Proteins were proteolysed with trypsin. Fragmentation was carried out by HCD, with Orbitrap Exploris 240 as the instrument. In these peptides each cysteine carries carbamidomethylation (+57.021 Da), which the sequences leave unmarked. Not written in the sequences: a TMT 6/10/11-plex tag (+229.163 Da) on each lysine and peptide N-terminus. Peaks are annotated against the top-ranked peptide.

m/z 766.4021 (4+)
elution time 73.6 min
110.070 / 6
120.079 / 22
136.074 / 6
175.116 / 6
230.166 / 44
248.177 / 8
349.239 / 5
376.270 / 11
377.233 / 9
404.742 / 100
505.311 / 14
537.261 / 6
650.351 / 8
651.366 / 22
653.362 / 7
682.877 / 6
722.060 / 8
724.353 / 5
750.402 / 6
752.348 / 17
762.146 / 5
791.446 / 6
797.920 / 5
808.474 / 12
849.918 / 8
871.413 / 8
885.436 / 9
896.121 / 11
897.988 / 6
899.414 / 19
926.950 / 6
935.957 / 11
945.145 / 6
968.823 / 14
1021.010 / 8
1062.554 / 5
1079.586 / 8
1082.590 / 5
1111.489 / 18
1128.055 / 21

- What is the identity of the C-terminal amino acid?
  Lysine, written K.

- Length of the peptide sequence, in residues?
  The peptide has 21 residues.

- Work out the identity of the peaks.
  376.270 y1 | 505.311 y2 | 808.474 y4 | 404.742 y4^2 | 1079.586 y7 | 682.877 y10^2 | 797.920 y12^2 | 651.366 y13^3 | 1082.590 y15^2 | 722.060 y15^3 | 896.121 y20^3 | 377.233 b1 | 537.261 b2 | 752.348 b5 | 899.414 b6 | 1111.489 b8 | 849.918 b11^2 | 885.436 b12^2 | 935.957 b13^2 | 1021.010 b15^2 | 1128.055 b17^2 | 791.446 y4-NH3 | 1062.554 y7-NH3 | 926.950 b13-H2O^2 | 349.239 a1 | 724.353 a5 | 871.413 a6 | 762.146 prec-NH3^4 | 120.079 immonium F | 230.166 cleaved tag

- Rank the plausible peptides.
  FCGGTFPDKTEATIGVDFREK, 0.99

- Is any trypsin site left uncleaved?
  2: after K9 and R19.